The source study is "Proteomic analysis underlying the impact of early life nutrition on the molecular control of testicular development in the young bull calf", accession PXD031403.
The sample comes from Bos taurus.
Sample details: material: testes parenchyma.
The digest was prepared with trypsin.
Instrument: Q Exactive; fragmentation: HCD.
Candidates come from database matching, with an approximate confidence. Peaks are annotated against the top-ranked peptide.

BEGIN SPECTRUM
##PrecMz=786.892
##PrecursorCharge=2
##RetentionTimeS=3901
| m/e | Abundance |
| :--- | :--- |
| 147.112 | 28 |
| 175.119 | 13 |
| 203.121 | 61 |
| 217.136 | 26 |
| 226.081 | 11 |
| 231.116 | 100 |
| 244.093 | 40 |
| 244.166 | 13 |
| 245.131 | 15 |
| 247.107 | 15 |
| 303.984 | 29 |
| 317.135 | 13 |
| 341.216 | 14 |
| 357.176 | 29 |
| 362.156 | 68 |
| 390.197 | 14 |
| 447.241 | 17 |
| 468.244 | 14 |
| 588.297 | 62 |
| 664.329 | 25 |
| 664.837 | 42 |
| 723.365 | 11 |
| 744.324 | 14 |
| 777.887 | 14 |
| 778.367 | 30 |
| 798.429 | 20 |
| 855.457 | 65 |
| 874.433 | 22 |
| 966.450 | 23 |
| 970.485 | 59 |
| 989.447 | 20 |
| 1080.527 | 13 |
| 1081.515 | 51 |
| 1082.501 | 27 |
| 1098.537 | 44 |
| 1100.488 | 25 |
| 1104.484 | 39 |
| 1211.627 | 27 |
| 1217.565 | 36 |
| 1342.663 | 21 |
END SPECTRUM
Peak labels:
y1: 147.112
y4: 390.197
y6: 588.297
y8: 798.429
y9: 855.457
y10: 970.485
y11: 1098.537
y12: 1211.627
y13: 1342.663
b2: 231.116
b3: 362.156
y11-H2O: 1080.527
y11-NH3: 1081.515
a2: 203.121
p-H2O^2: 777.887
p-NH3^2: 778.367
MI-CO internal: 217.136
QD internal: 244.093
MI internal: 245.131
IQD internal: 357.176
Peptide call: MVMIQDGPLPTGADK
Estimated confidence: 0.99
Formula: C67H113N17O22S2; Calculated mass: 1571.7688 Da; Protein match: FUBP3 protein (FUBP3, A6QP83); Position in protein: 196-210; Species: Bos taurus; Observed mass: 1571.769 Da; Stretches of unproven order: M1-V2, P8-L9, P10-T11, G12-D14